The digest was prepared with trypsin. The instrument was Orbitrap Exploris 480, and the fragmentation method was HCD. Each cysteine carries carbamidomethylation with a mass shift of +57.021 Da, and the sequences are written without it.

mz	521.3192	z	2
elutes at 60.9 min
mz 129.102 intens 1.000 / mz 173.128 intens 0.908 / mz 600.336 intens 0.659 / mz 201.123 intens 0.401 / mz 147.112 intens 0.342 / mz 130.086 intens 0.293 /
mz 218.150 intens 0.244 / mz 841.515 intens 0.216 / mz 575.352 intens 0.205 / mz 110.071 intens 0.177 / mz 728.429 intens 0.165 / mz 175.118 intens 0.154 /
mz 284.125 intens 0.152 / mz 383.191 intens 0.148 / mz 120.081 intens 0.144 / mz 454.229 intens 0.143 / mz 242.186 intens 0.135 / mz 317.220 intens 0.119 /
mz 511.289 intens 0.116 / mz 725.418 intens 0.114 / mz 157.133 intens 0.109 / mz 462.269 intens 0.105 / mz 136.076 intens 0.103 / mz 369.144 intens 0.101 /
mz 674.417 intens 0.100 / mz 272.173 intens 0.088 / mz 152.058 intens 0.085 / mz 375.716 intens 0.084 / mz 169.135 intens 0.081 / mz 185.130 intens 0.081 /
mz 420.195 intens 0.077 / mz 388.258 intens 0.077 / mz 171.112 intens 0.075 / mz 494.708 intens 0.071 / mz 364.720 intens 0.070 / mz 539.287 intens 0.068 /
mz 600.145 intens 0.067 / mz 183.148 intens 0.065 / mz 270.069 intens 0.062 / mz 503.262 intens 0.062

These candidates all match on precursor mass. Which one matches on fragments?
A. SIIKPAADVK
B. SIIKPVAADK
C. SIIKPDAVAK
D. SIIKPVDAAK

Chosen: C (SIIKPDAVAK). Matches (b and y ions) = 6 for A, 6 for B, 10 for C and 7 for D.

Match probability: 0.99
Peak annotations: y1-H2O = 129.102; y1-NH3 = 130.086; y1 = 147.112; internal-AV = 171.112; a2 = 173.128; b2 = 201.123; y2 = 218.150; internal-IK = 242.186; internal-PDA = 284.125; y3 = 317.220; y7(2+) = 364.720; internal-PDAV = 383.191; y4 = 388.258; internal-PDAVA = 454.229; y6 = 600.336; b7 = 725.418; y7 = 728.429; y8 = 841.515